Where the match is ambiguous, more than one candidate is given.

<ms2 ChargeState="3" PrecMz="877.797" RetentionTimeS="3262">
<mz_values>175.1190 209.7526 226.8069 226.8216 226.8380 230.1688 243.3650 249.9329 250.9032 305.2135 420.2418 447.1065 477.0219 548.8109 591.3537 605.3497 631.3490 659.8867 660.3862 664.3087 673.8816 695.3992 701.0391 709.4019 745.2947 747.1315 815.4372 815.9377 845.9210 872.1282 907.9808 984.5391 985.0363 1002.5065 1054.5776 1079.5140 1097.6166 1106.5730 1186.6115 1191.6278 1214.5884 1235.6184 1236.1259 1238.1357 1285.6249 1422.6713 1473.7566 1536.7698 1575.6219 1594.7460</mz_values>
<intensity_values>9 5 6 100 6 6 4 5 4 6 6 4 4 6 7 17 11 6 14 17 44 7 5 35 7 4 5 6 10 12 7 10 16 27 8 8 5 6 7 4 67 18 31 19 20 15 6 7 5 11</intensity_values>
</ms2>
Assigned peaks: 1214.5884: y10, 673.8816: b6++, 709.4019: b7++, 1002.5065: y8, 1285.6249: y11, 605.3497: b5++, 664.3087: b3, 985.0363: y14++ isotope, 1422.6713: y12, 872.1282: p-NH3+++, 631.3490: y5, 984.5391: y14++, 175.1190: y1, 907.9808: b11++, 1106.5730: y16++, 815.9377: b9++ isotope, 420.2418: b1, 548.8109: b4++, 305.2135: tag ion, 815.4372: b9++
Likeliest peptide: (+304.21)-DEDK(+304.21)LHAPDNAWVQQTR
Conf.: 99%
Calculated monoisotopic mass: 2630.3698 Da; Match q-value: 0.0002; Order not shown by the fragments: E2-D3, P8-D9, N10-A11, V13-T16

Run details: The enzyme used for digestion was trypsin. The peptides were measured on Orbitrap Fusion Lumos.